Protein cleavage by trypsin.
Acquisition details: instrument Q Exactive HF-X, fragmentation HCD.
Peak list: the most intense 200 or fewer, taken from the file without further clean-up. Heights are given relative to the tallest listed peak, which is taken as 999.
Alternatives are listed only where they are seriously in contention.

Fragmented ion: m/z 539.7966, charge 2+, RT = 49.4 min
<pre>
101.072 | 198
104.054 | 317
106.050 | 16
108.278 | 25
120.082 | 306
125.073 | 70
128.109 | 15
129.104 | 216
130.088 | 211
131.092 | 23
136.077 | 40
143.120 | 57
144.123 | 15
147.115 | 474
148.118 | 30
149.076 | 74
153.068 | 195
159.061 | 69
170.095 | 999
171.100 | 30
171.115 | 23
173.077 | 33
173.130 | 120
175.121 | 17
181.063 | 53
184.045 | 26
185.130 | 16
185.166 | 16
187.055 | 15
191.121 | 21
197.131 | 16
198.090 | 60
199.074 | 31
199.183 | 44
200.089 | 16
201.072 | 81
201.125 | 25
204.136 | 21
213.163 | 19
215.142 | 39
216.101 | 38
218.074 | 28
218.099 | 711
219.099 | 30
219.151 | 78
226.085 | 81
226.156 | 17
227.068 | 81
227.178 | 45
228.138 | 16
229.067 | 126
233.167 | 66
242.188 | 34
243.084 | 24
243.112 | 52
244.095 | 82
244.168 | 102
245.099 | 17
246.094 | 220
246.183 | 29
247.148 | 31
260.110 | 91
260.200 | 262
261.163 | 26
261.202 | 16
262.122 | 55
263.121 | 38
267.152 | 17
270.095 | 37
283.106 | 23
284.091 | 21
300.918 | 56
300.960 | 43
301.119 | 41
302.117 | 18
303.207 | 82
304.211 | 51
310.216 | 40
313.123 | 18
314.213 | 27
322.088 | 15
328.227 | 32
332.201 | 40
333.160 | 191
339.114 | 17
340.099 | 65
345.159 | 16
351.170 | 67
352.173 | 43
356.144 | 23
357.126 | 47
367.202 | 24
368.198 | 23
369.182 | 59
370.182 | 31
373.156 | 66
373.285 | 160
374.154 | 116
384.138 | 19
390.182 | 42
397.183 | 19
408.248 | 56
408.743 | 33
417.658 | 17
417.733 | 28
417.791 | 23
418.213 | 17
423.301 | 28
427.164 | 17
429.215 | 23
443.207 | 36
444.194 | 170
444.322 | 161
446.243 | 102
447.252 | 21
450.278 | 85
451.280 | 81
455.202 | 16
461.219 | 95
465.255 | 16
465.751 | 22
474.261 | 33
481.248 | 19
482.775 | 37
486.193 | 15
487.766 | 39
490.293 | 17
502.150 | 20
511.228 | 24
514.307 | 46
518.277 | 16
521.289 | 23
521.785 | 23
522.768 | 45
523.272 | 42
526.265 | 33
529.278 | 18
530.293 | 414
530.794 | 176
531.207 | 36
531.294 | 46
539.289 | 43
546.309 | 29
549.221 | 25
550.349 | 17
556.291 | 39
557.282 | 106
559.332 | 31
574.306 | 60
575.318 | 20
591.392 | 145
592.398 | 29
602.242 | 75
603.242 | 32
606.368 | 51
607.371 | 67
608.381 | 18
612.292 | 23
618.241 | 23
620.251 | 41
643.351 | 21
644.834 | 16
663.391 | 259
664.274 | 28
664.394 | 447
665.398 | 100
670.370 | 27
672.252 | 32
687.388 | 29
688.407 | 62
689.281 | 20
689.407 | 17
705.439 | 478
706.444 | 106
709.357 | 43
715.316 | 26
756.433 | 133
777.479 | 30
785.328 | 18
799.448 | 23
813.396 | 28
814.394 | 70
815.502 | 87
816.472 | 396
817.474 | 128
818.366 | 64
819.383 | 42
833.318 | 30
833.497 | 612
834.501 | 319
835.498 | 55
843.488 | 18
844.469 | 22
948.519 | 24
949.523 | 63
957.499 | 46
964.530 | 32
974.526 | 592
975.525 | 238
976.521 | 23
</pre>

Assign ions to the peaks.
147.115 y1+ +K, 260.200 y2+ +L, 373.285 y3+ +L, 444.322 y4+ +A, 591.392 y5+ +F, 705.439 y6+ +N, 833.497 y7+ +Q, 964.530 y8+ +M, 482.775 y8++, 246.094 b2+ +NM, 374.154 b3+ +Q, 819.383 b7+, 129.104 y1-H2O+, 130.088 y1-NH3+, 242.188 y2-H2O+, 688.407 y6-NH3+, 816.472 y7-NH3+, 408.743 y7-NH3++, 474.261 y8-NH3++, 229.067 b2-NH3+, 356.144 b3-H2O+, 357.126 b3-NH3+, 618.241 b5-NH3+, 689.281 b6-NH3+, 218.099 a2+, 332.201 int. FAL, 333.160 int. NFA, 390.182 int. QNF, 446.243 int. NFAL, 461.219 int. QNFA, 101.072 Q immonium, 104.054 M immonium, 120.082 F immonium, 131.092 y1-NH3+ isotope, 148.118 y1+ isotope, 261.202 y2+ isotope, 592.398 y5+ isotope, 689.407 y6-NH3+ isotope, 706.444 y6+ isotope, 817.474 y7-NH3+ isotope, 834.501 y7+ isotope, 835.498 y7+ 2nd isotope

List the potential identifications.
NMQNFALLK, very high
Likely also present: QDGLGGVFGVK/2 at m/z 538.80, with 244.095 b2+, 246.183 y2+, 301.119 b3+, 303.207 y3+, 450.278 y4+, 606.368 y6+, 663.391 y7+